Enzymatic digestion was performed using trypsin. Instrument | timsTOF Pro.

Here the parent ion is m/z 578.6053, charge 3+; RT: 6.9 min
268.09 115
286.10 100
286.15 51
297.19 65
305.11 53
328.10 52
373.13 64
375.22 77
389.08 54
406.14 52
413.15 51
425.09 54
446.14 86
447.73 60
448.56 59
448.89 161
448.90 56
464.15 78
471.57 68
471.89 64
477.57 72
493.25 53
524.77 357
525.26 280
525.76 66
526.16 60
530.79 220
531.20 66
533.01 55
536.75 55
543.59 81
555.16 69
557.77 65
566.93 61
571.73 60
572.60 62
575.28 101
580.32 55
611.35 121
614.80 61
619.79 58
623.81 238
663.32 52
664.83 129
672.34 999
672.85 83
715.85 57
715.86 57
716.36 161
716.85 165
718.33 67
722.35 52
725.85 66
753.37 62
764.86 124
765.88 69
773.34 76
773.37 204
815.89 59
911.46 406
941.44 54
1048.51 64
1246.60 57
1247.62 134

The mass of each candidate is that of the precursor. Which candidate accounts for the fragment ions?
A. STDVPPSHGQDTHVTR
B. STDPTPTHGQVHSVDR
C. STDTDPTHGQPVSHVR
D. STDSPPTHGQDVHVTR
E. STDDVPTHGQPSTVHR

Answer: D (STDSPPTHGQDVHVTR). Match counts for b and y ions: 3 for A, 2 for B, 2 for C, 8 for D and 2 for E.

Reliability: 0.99
Labelled peaks: 611.35 y5, 911.46 y8, 1048.51 y9, 524.77 y9^2, 575.28 y10^2, 1246.60 y11, 623.81 y11^2, 672.34 y12^2, 715.86 y13^2, 773.37 y14^2, 614.80 y11-18^2, 663.32 y12-18^2, 764.86 y14-17^2, 286.10 b3-18, 373.13 b4-18, 572.60 parent-18^3